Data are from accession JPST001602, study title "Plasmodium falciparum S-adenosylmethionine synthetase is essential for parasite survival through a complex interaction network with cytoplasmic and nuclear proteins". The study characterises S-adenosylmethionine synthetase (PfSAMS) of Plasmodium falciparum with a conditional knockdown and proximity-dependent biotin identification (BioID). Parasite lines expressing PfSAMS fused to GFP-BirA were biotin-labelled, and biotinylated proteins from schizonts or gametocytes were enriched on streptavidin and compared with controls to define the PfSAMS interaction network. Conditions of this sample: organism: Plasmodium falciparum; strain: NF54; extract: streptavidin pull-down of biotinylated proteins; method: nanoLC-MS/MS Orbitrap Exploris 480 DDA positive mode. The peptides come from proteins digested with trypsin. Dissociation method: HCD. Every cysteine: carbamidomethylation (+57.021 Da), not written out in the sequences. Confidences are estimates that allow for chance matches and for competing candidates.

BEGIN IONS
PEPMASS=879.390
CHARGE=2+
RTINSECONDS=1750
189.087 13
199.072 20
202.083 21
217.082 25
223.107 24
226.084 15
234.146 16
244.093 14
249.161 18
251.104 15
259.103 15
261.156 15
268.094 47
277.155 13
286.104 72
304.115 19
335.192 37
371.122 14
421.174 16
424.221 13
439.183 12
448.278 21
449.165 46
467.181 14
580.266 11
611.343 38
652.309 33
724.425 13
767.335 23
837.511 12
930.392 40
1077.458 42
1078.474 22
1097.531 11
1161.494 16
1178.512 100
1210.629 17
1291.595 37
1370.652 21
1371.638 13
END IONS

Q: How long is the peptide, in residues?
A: Its length is 14 residues.

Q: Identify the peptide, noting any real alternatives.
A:
#1 DTSYITFYDNNYNK [99%]

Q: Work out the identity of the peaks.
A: 1178.512 = y9, 286.104 = b3-H2O, 449.165 = b4-H2O, 1077.458 = y8, 930.392 = y7, 1291.595 = y10, 652.309 = y5, 217.082 = b2, 223.107 = internal-SY-CO, 767.335 = y6, 199.072 = b2-H2O, 304.115 = b3, 249.161 = internal-YI-CO, 1161.494 = y9-NH3, 251.104 = internal-SY, 261.156 = y2, 467.181 = b4, 424.221 = y3, 277.155 = internal-YI, 189.087 = a2, 439.183 = a4, 580.266 = b5
Probably mixed in: SNGECDEELIYITSK, 2+, precursor 879.40. Ions: 202.083 = b2, 234.146 = y2, 259.103 = b3, 335.192 = y3, 448.278 = y4, 611.343 = y5, 724.425 = y6, 837.511 = y7, 1210.629 = y10, 1370.652 = y11